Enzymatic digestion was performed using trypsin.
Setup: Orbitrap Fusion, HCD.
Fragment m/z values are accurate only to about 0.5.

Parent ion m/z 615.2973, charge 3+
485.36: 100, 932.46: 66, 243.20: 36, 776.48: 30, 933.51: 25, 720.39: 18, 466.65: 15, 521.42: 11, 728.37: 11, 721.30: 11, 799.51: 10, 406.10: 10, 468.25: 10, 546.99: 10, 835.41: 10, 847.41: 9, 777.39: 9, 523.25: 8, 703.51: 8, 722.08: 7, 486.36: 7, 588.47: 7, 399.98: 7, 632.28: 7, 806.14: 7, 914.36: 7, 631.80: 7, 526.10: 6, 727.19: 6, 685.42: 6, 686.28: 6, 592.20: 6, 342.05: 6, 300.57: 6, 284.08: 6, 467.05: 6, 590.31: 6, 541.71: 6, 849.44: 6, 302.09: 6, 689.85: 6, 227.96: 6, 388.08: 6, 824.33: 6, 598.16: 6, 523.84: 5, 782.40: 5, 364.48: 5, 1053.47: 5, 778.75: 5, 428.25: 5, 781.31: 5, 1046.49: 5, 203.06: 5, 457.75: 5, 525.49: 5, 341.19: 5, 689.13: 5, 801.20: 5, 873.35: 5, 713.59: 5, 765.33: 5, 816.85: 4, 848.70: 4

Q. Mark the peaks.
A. y9 at 932.46, y9 isotope at 933.51, y7 at 720.39, y9++ at 466.65, y5 at 521.42, b7 at 728.37, b8 at 799.51, y4 at 406.10, b5-H2O at 468.25, y8 at 835.41, y10++ at 523.25, b3 at 302.09, b8-NH3 at 782.40

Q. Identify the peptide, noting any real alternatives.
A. TEAALNQALPDQADGSSR (prob. 99%)

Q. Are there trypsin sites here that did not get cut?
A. The peptide contains none.

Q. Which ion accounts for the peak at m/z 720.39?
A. The signal at m/z 720.39 corresponds to y7, namely the last 7 residues (QADGSSR), charge 1+.

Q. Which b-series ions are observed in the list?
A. b3, b7 and b8.